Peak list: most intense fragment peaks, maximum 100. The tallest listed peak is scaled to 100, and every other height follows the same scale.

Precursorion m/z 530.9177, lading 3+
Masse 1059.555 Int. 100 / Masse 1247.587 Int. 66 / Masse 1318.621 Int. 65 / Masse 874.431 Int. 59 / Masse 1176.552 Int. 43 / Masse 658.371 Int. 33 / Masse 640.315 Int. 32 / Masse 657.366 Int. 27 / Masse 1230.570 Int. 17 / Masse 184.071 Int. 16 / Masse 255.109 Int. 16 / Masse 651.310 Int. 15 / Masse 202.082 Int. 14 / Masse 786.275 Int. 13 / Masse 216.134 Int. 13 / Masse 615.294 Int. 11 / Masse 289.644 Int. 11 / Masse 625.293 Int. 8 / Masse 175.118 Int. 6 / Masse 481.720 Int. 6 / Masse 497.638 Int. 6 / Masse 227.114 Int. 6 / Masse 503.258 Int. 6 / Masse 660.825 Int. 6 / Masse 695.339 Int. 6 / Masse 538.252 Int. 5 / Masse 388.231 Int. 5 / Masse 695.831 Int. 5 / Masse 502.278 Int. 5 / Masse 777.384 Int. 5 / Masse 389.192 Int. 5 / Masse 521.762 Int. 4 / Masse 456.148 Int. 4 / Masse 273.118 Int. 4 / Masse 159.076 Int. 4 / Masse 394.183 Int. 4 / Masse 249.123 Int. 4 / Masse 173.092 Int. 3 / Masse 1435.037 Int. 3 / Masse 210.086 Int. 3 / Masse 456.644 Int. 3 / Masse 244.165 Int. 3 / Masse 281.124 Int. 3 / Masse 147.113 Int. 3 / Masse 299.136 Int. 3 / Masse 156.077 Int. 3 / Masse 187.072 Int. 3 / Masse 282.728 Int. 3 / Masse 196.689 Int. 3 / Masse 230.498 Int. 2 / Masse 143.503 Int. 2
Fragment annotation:
175.118 y1 +R
388.231 y3 +NV
503.258 y4 +D
640.315 y5 +H
777.384 y6 +H
389.192 y6++
874.431 y7 +P
538.252 y9++ +SN
1176.552 y10 +T
1247.587 y11 +A
1318.621 y12 +A
695.339 y13++ +A
202.082 b3 +GGS
273.118 b4 +A
1230.570 y11-NH3
615.294 y11-H2O++
651.310 y12-NH3++
184.071 b3-H2O
255.109 b4-H2O
159.076 int(SA)
173.092 int(AT)
281.124 int(SNP-H2O)
299.136 int(SNP)
Putative IDs:
  GGSAAATSNPHHDNVR - confident
Molecular formula: C63H99N25O24
Calculated monoisotopic mass: 1589.7295 Da
Precursor error: +1.1 ppm
Bond coverage: 11 of 15
Protein's organism: Homo sapiens
Observed mass: 1589.731 Da

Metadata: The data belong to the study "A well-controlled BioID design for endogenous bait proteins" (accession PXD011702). Organism(s): Homo sapiens. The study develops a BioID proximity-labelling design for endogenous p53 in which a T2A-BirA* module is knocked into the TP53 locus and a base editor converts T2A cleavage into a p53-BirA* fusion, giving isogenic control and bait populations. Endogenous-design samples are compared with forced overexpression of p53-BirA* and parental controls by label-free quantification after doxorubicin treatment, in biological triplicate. Sample details: strain: HCT116; material: cells; treatment: doxorubicin and biotin; dose: doxorubicin 1 µM; biotin 50 µM; time: 24 h; medium: McCoy's 5A with dialyzed FBS; extract: streptavidin enrichment of biotinylated proteins. Digestion enzyme: trypsin. Spectrometer: Q Exactive. Where isotope peaks gave a fragment's charge, it was converted to its singly charged m/z.